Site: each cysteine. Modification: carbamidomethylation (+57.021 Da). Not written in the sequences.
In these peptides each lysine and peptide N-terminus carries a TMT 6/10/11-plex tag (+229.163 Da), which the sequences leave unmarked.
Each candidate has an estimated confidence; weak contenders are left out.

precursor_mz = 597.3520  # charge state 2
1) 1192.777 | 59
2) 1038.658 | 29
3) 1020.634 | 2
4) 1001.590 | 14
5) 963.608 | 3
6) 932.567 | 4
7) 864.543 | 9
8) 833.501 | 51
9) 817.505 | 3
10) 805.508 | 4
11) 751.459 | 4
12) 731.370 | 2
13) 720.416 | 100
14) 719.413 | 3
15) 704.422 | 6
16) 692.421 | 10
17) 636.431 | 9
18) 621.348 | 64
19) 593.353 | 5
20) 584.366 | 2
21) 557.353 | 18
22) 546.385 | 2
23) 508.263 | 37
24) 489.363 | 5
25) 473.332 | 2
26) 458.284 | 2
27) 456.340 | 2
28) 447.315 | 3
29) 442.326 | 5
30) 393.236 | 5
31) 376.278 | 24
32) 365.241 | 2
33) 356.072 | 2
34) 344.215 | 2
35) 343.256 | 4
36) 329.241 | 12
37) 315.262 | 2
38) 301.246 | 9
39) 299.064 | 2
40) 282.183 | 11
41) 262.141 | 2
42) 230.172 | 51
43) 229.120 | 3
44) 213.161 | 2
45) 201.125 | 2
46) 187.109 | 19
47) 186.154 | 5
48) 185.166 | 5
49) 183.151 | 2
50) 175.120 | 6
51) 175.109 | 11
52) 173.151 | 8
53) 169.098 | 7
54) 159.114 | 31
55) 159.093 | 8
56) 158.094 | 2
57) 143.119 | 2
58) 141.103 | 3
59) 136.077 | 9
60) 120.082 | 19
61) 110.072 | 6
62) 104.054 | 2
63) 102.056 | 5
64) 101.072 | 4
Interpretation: YDLVLVSVG (confidence 99%)
Elemental formula: C53[13C]4H93N10[15N]O16
Calculated mass: 1192.6906 Da
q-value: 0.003
Source protein: Dihydrolipoyl dehydrogenase (pdhL, Q0KBV8)
Protein's organism: Cupriavidus necator
Termini: one end was not made by the enzyme
Stretches of unproven order: V8-G9
What each peak is:
136.077  imm(Y)
159.114  int VS-CO
169.098  int VS-H2O
175.109  y2
185.166  int LV-CO
187.109  int VS
201.125  int DL-CO
213.161  int LV
229.120  int DL
230.172  tag ion
262.141  y3
365.241  a1
393.236  b1
508.263  b2
593.353  a3
621.348  b3
692.421  a4
720.416  b4
805.508  a5
833.501  b5
932.567  b6
1001.590  b7-H2O

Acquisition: organism=Cupriavidus necator H16. The sample: strain: H16; material: cells. Digestion was done with trypsin. MS used: Q Exactive. Fragment peaks have been charge-reduced to 1+ wherever their charge could be determined.